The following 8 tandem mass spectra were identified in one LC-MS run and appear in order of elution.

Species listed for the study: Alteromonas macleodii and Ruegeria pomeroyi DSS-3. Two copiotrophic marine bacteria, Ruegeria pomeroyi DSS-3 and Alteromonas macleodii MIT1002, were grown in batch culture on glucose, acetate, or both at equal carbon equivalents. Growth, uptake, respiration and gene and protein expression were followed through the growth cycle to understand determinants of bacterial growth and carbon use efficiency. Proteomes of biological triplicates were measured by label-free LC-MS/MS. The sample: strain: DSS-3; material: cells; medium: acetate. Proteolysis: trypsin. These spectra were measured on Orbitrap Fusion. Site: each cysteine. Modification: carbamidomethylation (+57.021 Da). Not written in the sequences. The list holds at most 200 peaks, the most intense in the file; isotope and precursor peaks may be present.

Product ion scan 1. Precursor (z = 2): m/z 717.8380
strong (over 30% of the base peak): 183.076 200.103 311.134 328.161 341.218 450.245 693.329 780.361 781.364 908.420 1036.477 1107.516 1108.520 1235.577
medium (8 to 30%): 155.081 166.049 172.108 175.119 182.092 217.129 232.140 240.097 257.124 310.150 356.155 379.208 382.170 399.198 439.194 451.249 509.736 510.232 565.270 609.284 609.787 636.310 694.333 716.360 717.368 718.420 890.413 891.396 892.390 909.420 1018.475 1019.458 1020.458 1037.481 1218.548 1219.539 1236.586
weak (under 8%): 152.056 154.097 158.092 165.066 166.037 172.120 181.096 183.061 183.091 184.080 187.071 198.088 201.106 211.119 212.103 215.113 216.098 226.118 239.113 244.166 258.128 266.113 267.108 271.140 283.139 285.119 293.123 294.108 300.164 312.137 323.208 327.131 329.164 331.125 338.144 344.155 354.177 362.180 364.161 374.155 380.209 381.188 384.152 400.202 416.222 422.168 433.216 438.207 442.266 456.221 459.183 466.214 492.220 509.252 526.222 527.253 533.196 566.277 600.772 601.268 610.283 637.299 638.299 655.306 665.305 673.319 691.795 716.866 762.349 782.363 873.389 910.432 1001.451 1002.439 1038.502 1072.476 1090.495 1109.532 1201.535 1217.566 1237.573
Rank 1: AQQAQQSGADAFGR 99%
Error: -2.3 ppm; Matched intensity: 79%; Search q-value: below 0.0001; Species: Ruegeria pomeroyi; Neutral mass: 1433.661 Da
Assignments:
y(1) 175.119
y(2) 232.140
y(3) 379.208
y(4) 450.245
y(5) 565.270
y(6) 636.310
y(7) 693.329
y(8) 780.361
y(9) 908.420
y(10) 1036.477
y(11) 1107.516
y(12) 1235.577
b(2) 200.103
b(3) 328.161
b(4) 399.198
b(5) 527.253
y(1)-NH3 158.092
y(2)-NH3 215.113
y(3)-NH3 362.180
y(4)-NH3 433.216
y(8)-H2O 762.349
y(9)-H2O 890.413
y(9)-NH3 891.396
y(10)-H2O 1018.475
y(10)-NH3 1019.458
y(10)-H2O++ 509.736
y(11)-NH3 1090.495
y(12)-H2O 1217.566
y(12)-NH3 1218.548
y(12)-H2O++ 609.284
y(13)-H2O++ 673.319
b(2)-H2O 182.092
b(2)-NH3 183.076
b(3)-H2O 310.150
b(3)-NH3 311.134
b(4)-H2O 381.188
b(4)-NH3 382.170
b(5)-NH3 510.232
b(6)-H2O 637.299
a(2) 172.108
a(3) 300.164
internal-AD 187.071
internal-QS-H2O 198.088
internal-QS 216.098
internal-QQ 257.124
internal-SGAD 331.125
internal-QQS 344.155
internal-QQAQ 456.221
b(2)-NH3 iso1 184.080
b(2) iso1 201.106
internal-QQ iso1 258.128
b(3)-NH3 iso1 312.137
b(3) iso1 329.164
y(3) iso1 380.209
b(4) iso1 400.202
y(4) iso1 451.249
y(5) iso1 566.277
y(12)-H2O++ iso1 609.787
y(12)-H2O++ iso2 610.283
y(7) iso1 694.333
y(8) iso1 781.364
y(8) iso2 782.363
y(9) iso1 909.420
y(9) iso2 910.432
y(10)-NH3 iso1 1020.458
y(10) iso1 1037.481
y(11) iso1 1108.520
y(11) iso2 1109.532
y(12) iso1 1236.586

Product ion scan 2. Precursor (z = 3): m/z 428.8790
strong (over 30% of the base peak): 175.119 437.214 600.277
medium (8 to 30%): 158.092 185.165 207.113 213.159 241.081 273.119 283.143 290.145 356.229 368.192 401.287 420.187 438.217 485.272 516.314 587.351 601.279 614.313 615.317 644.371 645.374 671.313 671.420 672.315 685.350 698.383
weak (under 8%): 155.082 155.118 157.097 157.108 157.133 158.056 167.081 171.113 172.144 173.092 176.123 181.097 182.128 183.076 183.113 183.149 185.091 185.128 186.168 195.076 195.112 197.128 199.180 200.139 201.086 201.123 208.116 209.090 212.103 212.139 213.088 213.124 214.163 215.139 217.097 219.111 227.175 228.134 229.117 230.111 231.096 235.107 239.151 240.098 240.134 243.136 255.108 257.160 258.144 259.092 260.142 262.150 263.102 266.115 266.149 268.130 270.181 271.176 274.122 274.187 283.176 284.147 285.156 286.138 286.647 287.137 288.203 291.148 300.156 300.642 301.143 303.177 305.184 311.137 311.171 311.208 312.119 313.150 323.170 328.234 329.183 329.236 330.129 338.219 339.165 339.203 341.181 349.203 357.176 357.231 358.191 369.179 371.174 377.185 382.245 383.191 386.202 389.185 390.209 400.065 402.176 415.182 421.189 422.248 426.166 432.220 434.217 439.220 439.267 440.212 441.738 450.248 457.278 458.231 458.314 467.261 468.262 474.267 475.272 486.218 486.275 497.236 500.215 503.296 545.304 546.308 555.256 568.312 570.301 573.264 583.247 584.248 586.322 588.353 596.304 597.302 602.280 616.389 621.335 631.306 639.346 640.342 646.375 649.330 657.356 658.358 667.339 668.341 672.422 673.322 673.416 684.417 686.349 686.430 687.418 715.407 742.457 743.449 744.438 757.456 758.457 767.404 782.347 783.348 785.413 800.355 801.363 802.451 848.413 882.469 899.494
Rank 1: KAGVEEAYFDR 99%
Error: +0.4 ppm; Matched intensity: 63%; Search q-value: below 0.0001; Species: Ruegeria pomeroyi; Neutral mass: 1283.615 Da
Assignments:
y(1) 175.119
y(2) 290.145
y(3) 437.214
y(3)++ 219.111
y(4) 600.277
y(4)++ 300.642
y(5) 671.313
y(6) 800.355
b(2) 200.139
b(3) 257.160
b(4) 356.229
b(5) 485.272
b(6) 614.313
b(7) 685.350
b(8) 848.413
y(1)-H2O 157.108
y(1)-NH3 158.092
y(2)-NH3 273.119
y(3)-NH3 420.187
y(4)-NH3 583.247
y(6)-H2O 782.347
b(2)-H2O 182.128
b(2)-NH3 183.113
b(3)-H2O 239.151
b(3)-NH3 240.134
b(4)-H2O 338.219
b(4)-NH3 339.203
b(5)-H2O 467.261
b(6)-H2O 596.304
b(7)-H2O 667.339
a(2) 172.144
a(4) 328.234
a(5) 457.278
a(6) 586.322
a(7) 657.356
internal-GV 157.097
internal-EA-CO 173.092
internal-EA-H2O 183.076
internal-EA 201.086
internal-VE-CO 201.123
internal-AY-CO 207.113
internal-AGV 228.134
internal-VE 229.117
internal-EE-CO 231.096
internal-AY 235.107
internal-EE-H2O 241.081
internal-EE 259.092
internal-FD 263.102
internal-GVE-H2O 268.130
internal-YF-CO 283.143
internal-GVE 286.138
internal-YF 311.137
internal-EEA-H2O 312.119
internal-EEA 330.129
internal-AGVE 357.176
internal-GVEE 415.182
internal-YFD 426.166
y(1) iso1 176.123
internal-AY-CO iso1 208.116
y(2)-NH3 iso1 274.122
internal-YF-CO iso1 284.147
y(2) iso1 291.148
y(4)++ iso1 301.143
a(4) iso1 329.236
b(4) iso1 357.231
y(3)-NH3 iso1 421.189
y(3) iso1 438.217
y(3) iso2 439.220
b(5)-H2O iso1 468.262
b(5) iso1 486.275
y(4)-NH3 iso1 584.248
b(6)-H2O iso1 597.302
y(4) iso1 601.279
y(4) iso2 602.280
b(6) iso1 615.317
a(7) iso1 658.358
b(7)-H2O iso1 668.341
y(5) iso1 672.315
y(5) iso2 673.322
b(7) iso1 686.349
y(6)-H2O iso1 783.348
y(6) iso1 801.363

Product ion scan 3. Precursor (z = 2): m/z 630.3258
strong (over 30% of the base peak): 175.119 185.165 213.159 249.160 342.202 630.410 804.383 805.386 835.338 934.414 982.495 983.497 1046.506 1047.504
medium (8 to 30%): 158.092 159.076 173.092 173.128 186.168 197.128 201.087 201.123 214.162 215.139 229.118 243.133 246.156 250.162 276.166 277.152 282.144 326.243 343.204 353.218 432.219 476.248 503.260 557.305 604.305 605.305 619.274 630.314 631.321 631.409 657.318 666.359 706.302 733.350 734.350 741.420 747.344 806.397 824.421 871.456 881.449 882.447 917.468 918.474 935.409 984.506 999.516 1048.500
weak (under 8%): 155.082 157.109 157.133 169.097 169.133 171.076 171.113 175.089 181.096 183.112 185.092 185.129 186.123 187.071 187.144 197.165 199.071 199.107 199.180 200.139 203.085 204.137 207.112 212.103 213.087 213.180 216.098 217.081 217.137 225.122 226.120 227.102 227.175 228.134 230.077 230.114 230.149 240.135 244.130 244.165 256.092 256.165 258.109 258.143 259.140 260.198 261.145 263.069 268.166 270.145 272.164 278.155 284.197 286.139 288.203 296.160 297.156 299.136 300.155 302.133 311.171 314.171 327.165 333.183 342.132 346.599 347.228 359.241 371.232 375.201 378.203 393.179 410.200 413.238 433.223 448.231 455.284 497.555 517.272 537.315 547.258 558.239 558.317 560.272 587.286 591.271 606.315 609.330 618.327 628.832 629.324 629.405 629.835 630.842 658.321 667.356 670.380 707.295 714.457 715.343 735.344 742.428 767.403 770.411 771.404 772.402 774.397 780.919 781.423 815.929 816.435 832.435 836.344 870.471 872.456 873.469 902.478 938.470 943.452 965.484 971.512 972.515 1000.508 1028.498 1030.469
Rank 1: VLIVEDDAETR 99%
Error: -2.7 ppm; Matched intensity: 27%; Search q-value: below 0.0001; Species: Ruegeria pomeroyi; Neutral mass: 1258.637 Da
Assignments:
y(1) 175.119
y(2) 276.166
y(4) 476.248
y(5) 591.271
y(6) 706.302
y(7) 835.338
y(8) 934.414
y(9) 1047.504
b(2) 213.159
b(3) 326.243
y(1)-H2O 157.109
y(1)-NH3 158.092
y(2)-NH3 259.140
y(9)-NH3 1030.469
a(2) 185.165
internal-AET 302.133
a(2) iso1 186.168
b(2) iso1 214.162
y(7) iso1 836.344
y(8) iso1 935.409
y(9) iso1 1048.500
Probable co-eluting peptide: LVEIAETAGEAR (2+, m/z 629.84): y(2) 246.156, b(3) 342.202, y(3) 375.201, y(4) 432.219, b(4) 455.284, y(5) 503.260, y(6) 604.305, y(7) 733.350, y(8) 804.383, y(9) 917.468, y(10) 1046.506

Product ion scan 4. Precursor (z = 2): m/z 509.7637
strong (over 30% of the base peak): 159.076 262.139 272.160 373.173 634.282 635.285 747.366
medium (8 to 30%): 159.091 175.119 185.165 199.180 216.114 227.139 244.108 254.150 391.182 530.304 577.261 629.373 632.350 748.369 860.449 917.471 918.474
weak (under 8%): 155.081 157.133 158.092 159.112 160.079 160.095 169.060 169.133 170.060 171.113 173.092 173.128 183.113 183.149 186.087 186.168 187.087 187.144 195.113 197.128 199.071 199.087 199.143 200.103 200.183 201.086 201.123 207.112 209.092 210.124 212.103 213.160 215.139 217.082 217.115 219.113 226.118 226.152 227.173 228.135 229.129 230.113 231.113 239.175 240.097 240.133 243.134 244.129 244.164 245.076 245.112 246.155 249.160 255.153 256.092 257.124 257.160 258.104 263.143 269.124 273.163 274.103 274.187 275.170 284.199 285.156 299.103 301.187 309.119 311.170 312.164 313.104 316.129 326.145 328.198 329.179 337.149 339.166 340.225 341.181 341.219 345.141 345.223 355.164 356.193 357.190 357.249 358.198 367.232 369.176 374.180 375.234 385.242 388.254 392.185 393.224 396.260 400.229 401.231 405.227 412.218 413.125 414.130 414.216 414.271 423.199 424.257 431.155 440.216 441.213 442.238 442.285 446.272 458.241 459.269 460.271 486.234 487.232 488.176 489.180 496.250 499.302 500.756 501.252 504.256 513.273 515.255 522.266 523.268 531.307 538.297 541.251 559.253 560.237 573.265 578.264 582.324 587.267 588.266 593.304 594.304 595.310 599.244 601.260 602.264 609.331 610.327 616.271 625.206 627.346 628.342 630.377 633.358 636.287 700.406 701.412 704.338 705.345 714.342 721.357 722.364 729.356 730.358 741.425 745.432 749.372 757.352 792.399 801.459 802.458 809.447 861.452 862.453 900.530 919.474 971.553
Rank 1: TGLLGWEDK 99%
Error: -0.3 ppm; Matched intensity: 68%; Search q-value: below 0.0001; Species: Ruegeria pomeroyi; Neutral mass: 1017.513 Da
Assignments:
y(2) 262.139
y(3) 391.182
y(4) 577.261
y(5) 634.282
y(6) 747.366
y(7) 860.449
y(8) 917.471
b(2) 159.076
b(3) 272.160
b(4) 385.242
b(6) 628.342
y(2)-H2O 244.129
y(3)-H2O 373.173
y(4)-H2O 559.253
y(4)-NH3 560.237
y(5)-H2O 616.271
y(6)-H2O 729.356
b(3)-H2O 254.150
b(4)-H2O 367.232
b(5)-H2O 424.257
a(3) 244.164
a(4) 357.249
parent-H2O++ 500.756
internal-GL 171.113
internal-LL-CO 199.180
internal-GW-CO 216.114
internal-ED-CO 217.082
internal-LL 227.173
internal-GW 244.108
internal-ED 245.076
internal-WE 316.129
internal-GLLG 341.219
internal-LGW 357.190
internal-WED 431.155
internal-LGWE 486.234
internal-GWED 488.176
W immonium 159.091
b(2) iso1 160.079
W immonium iso1 160.095
internal-LL-CO iso1 200.183
internal-GW-CO iso1 217.115
b(3)-H2O iso1 255.153
y(2) iso1 263.143
b(3) iso1 273.163
internal-LGW iso1 358.198
y(3)-H2O iso1 374.180
y(3) iso1 392.185
internal-GWED iso1 489.180
y(4) iso1 578.264
y(5) iso1 635.285
y(5) iso2 636.287
y(6)-H2O iso1 730.358
y(6) iso1 748.369
y(6) iso2 749.372
y(7) iso1 861.452
y(7) iso2 862.453
y(8) iso1 918.474
y(8) iso2 919.474
Probable co-eluting peptide: CDHPDIEQFIGAK (3+, m/z 510.57): y(3) 275.170, y(4) 388.254, b(3) 413.125, b(5) 625.206

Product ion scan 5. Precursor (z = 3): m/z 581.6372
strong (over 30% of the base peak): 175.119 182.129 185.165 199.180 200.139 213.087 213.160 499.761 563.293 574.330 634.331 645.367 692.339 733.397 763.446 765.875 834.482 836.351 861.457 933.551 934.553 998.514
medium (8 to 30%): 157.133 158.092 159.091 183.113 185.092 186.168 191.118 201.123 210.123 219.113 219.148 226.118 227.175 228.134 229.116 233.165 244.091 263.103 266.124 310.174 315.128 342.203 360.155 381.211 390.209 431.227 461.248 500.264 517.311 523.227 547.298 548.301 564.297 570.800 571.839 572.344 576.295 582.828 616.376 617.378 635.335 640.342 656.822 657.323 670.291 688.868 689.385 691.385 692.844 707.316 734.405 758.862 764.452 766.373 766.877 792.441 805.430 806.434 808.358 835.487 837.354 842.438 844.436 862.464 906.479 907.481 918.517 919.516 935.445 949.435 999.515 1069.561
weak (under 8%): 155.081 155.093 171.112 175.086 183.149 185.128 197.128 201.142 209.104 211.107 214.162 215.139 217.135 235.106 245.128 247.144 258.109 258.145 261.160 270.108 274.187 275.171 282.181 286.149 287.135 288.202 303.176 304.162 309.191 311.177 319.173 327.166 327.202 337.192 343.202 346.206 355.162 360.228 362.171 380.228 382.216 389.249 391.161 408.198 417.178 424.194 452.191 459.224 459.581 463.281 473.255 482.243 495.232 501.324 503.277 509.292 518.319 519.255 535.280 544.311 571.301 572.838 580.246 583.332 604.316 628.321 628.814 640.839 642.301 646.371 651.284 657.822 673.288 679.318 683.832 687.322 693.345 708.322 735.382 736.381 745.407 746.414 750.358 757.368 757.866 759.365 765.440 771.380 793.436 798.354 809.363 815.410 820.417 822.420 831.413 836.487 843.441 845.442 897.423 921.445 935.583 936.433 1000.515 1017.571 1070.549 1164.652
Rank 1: VLFAGDAAHQVSPFGAR 99%
Error: -0.1 ppm; Matched intensity: 33%; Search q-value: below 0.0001; Species: Ruegeria pomeroyi; Neutral mass: 1741.890 Da
Assignments:
y(1) 175.119
y(3) 303.176
y(5) 547.298
y(6) 634.331
y(7) 733.397
y(8) 861.457
y(9) 998.514
y(9)++ 499.761
y(10) 1069.561
y(10)++ 535.280
y(11)++ 570.800
y(13)++ 656.822
y(14)++ 692.339
y(15)++ 765.875
y(16)++ 822.420
b(2) 213.160
b(3) 360.228
y(1)-NH3 158.092
y(3)-NH3 286.149
y(8)-NH3 844.436
y(14)-NH3++ 683.832
y(15)-NH3++ 757.368
a(2) 185.165
internal-AGD 244.091
internal-DAA 258.109
internal-AGDA 315.128
internal-FAGD 391.161
internal-AAHQ 408.198
internal-VSPF 431.227
a(2) iso1 186.168
b(2) iso1 214.162
y(9)++ iso1 500.264
y(5) iso1 548.301
y(11)++ iso1 571.301
y(6) iso1 635.335
y(13)++ iso1 657.323
y(13)++ iso2 657.822
y(14)++ iso1 692.844
y(14)++ iso2 693.345
y(7) iso1 734.405
y(15)-NH3++ iso1 757.866
y(15)++ iso1 766.373
y(15)++ iso2 766.877
y(8)-NH3 iso1 845.442
y(8) iso1 862.464
y(9) iso1 999.515
y(9) iso2 1000.515

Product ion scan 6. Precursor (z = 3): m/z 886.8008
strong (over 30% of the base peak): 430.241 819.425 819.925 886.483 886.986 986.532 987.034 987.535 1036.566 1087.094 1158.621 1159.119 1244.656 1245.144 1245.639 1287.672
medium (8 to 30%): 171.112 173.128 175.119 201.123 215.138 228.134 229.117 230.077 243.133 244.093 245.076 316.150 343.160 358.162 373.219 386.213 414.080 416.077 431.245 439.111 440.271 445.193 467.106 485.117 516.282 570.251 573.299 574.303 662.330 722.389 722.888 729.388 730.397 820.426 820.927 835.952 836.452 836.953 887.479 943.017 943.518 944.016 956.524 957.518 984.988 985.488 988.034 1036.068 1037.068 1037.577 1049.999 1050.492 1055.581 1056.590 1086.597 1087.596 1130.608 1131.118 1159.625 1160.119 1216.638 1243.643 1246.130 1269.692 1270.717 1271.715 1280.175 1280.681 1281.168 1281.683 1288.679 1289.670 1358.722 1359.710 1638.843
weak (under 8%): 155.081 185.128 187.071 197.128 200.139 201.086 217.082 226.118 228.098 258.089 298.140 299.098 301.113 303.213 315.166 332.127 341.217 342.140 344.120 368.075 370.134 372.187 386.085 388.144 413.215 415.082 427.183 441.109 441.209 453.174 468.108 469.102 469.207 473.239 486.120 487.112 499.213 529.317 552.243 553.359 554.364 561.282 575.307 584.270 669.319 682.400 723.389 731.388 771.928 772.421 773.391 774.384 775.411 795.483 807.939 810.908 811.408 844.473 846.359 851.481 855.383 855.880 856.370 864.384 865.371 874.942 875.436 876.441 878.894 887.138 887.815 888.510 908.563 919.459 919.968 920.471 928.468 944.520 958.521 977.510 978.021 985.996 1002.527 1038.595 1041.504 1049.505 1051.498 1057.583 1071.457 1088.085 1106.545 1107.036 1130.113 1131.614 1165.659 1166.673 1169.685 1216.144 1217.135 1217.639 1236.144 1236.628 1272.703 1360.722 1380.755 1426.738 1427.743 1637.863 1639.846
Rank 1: VAGDGSTVSLTGAVGGQGIYPIERPTR 99%
Error: +1.2 ppm; Matched intensity: 42%; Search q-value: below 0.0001; Species: Ruegeria pomeroyi; Neutral mass: 2657.381 Da
Assignments:
y(1) 175.119
y(3) 373.219
y(4) 529.317
y(8)++ 516.282
y(13)++ 722.389
y(14)++ 771.928
y(16)++ 835.952
y(18)++ 943.017
y(19)++ 986.532
y(20)++ 1036.068
y(21)++ 1086.597
y(22)++ 1130.113
y(23)++ 1158.621
y(24)++ 1216.144
y(25)++ 1244.656
y(26)++ 1280.175
b(2) 171.112
b(3) 228.134
b(4) 343.160
y(7)-NH3 851.481
y(13)-NH3 1426.738
y(25)-NH3++ 1236.144
b(6)-H2O 469.207
b(7)-H2O 570.251
b(8)-H2O 669.319
a(3) 200.139
a(4) 315.166
internal-GDG 230.077
internal-AGD 244.093
internal-AGDG 301.113
y(13)++ iso1 722.888
y(13)++ iso2 723.389
y(16)++ iso1 836.452
y(16)++ iso2 836.953
y(18)++ iso1 943.518
y(18)++ iso2 944.016
y(18)++ iso3 944.520
y(19)++ iso1 987.034
y(19)++ iso2 987.535
y(19)++ iso3 988.034
y(20)++ iso1 1036.566
y(20)++ iso2 1037.068
y(20)++ iso3 1037.577
y(21)++ iso1 1087.094
y(21)++ iso2 1087.596
y(22)++ iso1 1130.608
y(22)++ iso2 1131.118
y(22)++ iso3 1131.614
y(23)++ iso1 1159.119
y(23)++ iso2 1159.625
y(23)++ iso3 1160.119
y(24)++ iso1 1216.638
y(24)++ iso2 1217.135
y(24)++ iso3 1217.639
y(26)++ iso1 1280.681
y(13)-NH3 iso1 1427.743
Probable co-eluting peptide: SLDELEMAEPCSQQELLEIHRK (3+, m/z 885.76): b(2) 201.123, y(2) 303.213, b(3) 316.150, y(3) 440.271, b(4) 445.193, y(4) 553.359, y(5) 682.400, y(6) 795.483, y(7) 908.563, y(11) 1380.755

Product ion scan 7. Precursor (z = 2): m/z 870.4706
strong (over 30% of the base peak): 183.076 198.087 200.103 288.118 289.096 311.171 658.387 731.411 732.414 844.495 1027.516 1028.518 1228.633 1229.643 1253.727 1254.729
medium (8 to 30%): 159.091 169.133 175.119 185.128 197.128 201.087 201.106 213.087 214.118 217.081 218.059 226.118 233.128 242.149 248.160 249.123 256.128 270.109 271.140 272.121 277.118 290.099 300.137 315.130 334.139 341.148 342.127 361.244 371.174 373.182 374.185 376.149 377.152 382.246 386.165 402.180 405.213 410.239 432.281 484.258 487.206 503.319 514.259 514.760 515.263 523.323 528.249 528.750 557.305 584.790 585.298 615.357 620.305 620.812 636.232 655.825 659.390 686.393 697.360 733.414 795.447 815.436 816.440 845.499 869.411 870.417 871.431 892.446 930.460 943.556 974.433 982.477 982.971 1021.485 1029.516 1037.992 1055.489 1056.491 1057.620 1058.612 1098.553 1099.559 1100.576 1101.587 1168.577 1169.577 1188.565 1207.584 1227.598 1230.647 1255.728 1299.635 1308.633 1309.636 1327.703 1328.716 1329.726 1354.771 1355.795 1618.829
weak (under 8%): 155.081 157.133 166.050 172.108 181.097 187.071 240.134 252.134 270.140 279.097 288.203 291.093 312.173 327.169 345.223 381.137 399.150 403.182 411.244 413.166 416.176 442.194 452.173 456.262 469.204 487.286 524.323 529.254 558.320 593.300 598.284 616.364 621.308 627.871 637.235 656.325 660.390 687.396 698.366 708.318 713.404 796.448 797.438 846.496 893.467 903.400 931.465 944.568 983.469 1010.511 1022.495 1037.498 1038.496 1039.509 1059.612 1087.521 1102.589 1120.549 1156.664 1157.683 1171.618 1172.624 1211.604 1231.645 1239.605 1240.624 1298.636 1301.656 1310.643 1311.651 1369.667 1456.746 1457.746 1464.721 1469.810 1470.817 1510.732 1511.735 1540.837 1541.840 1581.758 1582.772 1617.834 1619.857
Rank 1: AQADTPVNVLPMAALTK 99%
Error: -1.2 ppm; Matched intensity: 31%; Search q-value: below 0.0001; Species: Ruegeria pomeroyi; Neutral mass: 1738.927 Da
Assignments:
y(2) 248.160
y(3) 361.244
y(4) 432.281
y(5) 503.319
y(7) 731.411
y(8) 844.495
y(9) 943.556
y(11) 1156.664
y(12) 1253.727
y(13) 1354.771
y(14) 1469.810
y(15) 1540.837
b(2) 200.103
b(3) 271.140
b(4) 386.165
y(7)-H2O 713.404
b(2)-NH3 183.076
b(5)-H2O 469.204
a(2) 172.108
internal-ADT-H2O 270.109
internal-ADT 288.118
internal-PMA 300.137
internal-PVN 311.171
internal-QAD 315.130
internal-PMAA 371.174
internal-PVNV 410.239
internal-QADT 416.176
internal-PMAAL 484.258
internal-PVNVL 523.323
b(2) iso1 201.106
internal-PVN iso1 312.173
internal-PVNV iso1 411.244
internal-PVNVL iso1 524.323
y(7) iso1 732.414
y(7) iso2 733.414
y(8) iso1 845.499
y(8) iso2 846.496
y(12) iso1 1254.729
y(12) iso2 1255.728
y(14) iso1 1470.817
y(15) iso1 1541.840
Probable co-eluting peptide: RTDPQVGDWLAAAEAPDEAGAAQLR (3+, m/z 870.09): y(1) 175.119, y(2) 288.203, b(3) 373.182, y(6) 615.357, y(7) 686.393, b(6) 697.360, y(8) 815.436, b(8) 869.411, y(9) 930.460, y(10) 1027.516, b(9) 1055.489, y(11) 1098.553, b(10) 1168.577, y(12) 1227.598, b(11) 1239.605, y(13) 1298.636, b(12) 1310.643, y(14) 1369.667, b(14) 1510.732, b(15) 1581.758

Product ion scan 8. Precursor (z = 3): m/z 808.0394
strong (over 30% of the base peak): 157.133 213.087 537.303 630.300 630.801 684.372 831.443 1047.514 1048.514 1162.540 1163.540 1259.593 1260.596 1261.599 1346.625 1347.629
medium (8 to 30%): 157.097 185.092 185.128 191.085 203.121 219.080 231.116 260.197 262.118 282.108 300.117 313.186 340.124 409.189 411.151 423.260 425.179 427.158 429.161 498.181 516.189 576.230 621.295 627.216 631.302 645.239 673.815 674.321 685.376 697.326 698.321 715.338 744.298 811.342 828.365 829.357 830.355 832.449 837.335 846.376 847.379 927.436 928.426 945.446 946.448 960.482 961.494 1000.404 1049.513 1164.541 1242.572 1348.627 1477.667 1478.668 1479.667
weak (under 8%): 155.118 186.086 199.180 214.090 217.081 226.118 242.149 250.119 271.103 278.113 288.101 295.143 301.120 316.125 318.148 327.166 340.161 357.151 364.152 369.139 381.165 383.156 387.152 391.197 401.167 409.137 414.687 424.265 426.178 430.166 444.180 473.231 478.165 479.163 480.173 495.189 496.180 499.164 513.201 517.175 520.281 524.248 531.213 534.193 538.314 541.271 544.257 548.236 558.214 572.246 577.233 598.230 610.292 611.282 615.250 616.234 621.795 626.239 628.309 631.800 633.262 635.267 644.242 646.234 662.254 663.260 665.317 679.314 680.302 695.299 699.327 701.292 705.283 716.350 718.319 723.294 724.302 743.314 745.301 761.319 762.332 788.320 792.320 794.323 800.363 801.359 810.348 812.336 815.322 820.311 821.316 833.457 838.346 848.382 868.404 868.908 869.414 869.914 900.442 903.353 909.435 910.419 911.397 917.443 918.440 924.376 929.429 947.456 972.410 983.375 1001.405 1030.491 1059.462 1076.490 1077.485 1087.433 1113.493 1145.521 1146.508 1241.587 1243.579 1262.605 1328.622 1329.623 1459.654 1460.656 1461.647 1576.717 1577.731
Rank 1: ALQGGNSSMVMSPDSEFFNYLK 99%
Error: -0.7 ppm; Matched intensity: 74%; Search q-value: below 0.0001; Species: Ruegeria pomeroyi; Neutral mass: 2421.096 Da
Assignments:
y(2) 260.197
y(3) 423.260
y(4) 537.303
y(5) 684.372
y(6) 831.443
y(7) 960.482
y(8) 1047.514
y(9) 1162.540
y(10) 1259.593
y(10)++ 630.300
y(11) 1346.625
y(11)++ 673.815
y(12) 1477.667
b(2) 185.128
b(3) 313.186
b(6) 541.271
b(7) 628.309
b(8) 715.338
b(9) 846.376
b(10) 945.446
b(11) 1076.490
y(4)-NH3 520.281
y(8)-NH3 1030.491
y(10)-H2O 1241.587
y(10)-H2O++ 621.295
y(11)-H2O 1328.622
y(12)-H2O 1459.654
b(6)-NH3 524.248
b(7)-H2O 610.292
b(7)-NH3 611.282
b(8)-H2O 697.326
b(9)-H2O 828.365
b(9)-NH3 829.357
b(10)-H2O 927.436
b(10)-NH3 928.426
b(11)-NH3 1059.462
a(2) 157.133
internal-SP-CO 157.097
internal-SP 185.092
internal-QG 186.086
internal-SM-CO 191.085
internal-MV-CO 203.121
internal-PD 213.087
internal-SE 217.081
internal-SM 219.080
internal-MV 231.116
internal-LQ 242.149
internal-NY-CO 250.119
internal-FN 262.118
internal-NY 278.113
internal-SPD-H2O 282.108
internal-FF 295.143
internal-SPD 300.117
internal-GGNS 316.125
internal-SMV 318.148
internal-QGGN 357.151
internal-SEF 364.152
internal-SPDS 387.152
internal-NYL 391.197
internal-FFN 409.189
internal-FNY 425.179
internal-PDSE 429.161
internal-FFNY 572.246
internal-PDSEF 576.230
internal-PDSEFF 723.294
internal-PD iso1 214.090
internal-SPD iso1 301.120
y(3) iso1 424.265
internal-FNY iso1 426.178
internal-PDSE iso1 430.166
internal-PDSEF iso1 577.233
y(10)-H2O++ iso1 621.795
y(10)++ iso1 630.801
y(10)++ iso2 631.302
y(10)++ iso3 631.800
y(11)++ iso1 674.321
y(5) iso1 685.376
internal-PDSEFF iso1 724.302
b(9)-NH3 iso1 830.355
y(6) iso1 832.449
y(6) iso2 833.457
b(9) iso1 847.379
b(9) iso2 848.382
b(10)-NH3 iso1 929.429
b(10) iso1 946.448
b(10) iso2 947.456
y(8) iso1 1048.514
y(8) iso2 1049.513
b(11) iso1 1077.485
y(9) iso1 1163.540
y(9) iso2 1164.541
y(10) iso1 1260.596
y(10) iso2 1261.599
y(10) iso3 1262.605
y(11)-H2O iso1 1329.623
y(11) iso1 1347.629
y(11) iso2 1348.627
y(12)-H2O iso1 1460.656
y(12)-H2O iso2 1461.647
y(12) iso1 1478.668
y(12) iso2 1479.667